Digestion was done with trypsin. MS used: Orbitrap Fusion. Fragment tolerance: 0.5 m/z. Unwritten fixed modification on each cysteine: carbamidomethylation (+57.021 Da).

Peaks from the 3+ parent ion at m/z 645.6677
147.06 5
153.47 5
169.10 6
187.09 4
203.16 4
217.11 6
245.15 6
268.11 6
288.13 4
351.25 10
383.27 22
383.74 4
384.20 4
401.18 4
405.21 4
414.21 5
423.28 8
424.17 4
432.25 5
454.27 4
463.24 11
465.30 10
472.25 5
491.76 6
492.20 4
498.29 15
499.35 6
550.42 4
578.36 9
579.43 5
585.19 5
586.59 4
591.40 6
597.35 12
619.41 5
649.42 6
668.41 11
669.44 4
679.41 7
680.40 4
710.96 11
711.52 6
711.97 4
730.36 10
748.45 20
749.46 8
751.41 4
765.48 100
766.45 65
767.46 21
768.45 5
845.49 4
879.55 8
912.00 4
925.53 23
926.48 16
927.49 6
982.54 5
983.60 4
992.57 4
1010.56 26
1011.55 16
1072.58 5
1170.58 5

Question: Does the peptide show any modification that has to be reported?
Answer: No, nothing to report.

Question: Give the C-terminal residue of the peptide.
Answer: Lysine (K).

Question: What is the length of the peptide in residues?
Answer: Number of residues: 17.

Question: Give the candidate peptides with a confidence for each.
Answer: VDLHLTSPFCPAVFGFK [99%]

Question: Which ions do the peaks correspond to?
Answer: 147.06 -> y1, 187.09 -> a2, 351.25 -> y3, 383.27 -> y7^2, 423.28 -> b8-H2O^2, 432.25 -> b8^2, 463.24 -> y8^2, 465.30 -> b4, 498.29 -> y4, 499.35 -> y4 13C, 578.36 -> b5, 597.35 -> y5, 668.41 -> y6, 669.44 -> y6 13C, 748.45 -> b7-H2O or y7-NH3, 765.48 -> y7, 845.49 -> b8-H2O, 925.53 -> y8, 926.48 -> y8 13C, 992.57 -> b9-H2O, 1010.56 -> b9, 1011.55 -> b9 13C, 1072.58 -> y9, 1170.58 -> b10

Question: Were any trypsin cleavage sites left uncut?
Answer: Missed cleavages: none.

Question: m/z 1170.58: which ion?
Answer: Ion b10 is the peak at m/z 1170.58: the first 10 residues (VDLHLTSPFC), charge 1+.

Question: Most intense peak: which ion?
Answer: The signal at m/z 765.48 is annotated y7: the last 7 residues (PAVFGFK), charge 1+.